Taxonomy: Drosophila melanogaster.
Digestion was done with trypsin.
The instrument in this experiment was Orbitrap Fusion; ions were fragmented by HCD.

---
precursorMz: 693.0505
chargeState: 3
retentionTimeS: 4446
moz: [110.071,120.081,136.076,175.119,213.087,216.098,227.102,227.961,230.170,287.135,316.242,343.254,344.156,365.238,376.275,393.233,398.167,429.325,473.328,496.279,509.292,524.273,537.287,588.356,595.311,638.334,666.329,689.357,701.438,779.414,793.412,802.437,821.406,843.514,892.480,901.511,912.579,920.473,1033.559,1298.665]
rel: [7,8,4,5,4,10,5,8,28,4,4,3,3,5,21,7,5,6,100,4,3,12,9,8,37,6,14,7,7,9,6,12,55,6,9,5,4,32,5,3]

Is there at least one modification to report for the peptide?
Yes. To report: a TMT 6/10/11-plex tag on the N-terminus and a TMT 6/10/11-plex tag on K14.

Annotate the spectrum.
ion	m/z
Y immonium	136.08
internal DP	213.09
internal SQ	216.10
internal PE	227.10
tag ion	230.17
internal SQQ	344.16
a1	365.24
y1	376.28
b1	393.23
y2	473.33
a2	496.28
b2	524.27
y3	588.36
b3	595.31
y4	701.44
a5	793.41
b5	821.41
a6	892.48
b6	920.47
b7	1033.56

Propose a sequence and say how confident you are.
[+229.1629]-YMAPEVLSQQLDPK[+229.1629] [secure]

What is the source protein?
receptor protein serine/threonine kinase (tkv-RC, C7LA64), residues 439 to 452; it is shared, with other genes numbering 2.

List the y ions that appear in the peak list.
y1, y2, y3 and y4.

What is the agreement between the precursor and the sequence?
Against the calculated m/z of 693.0516, the error is -1.7 ppm.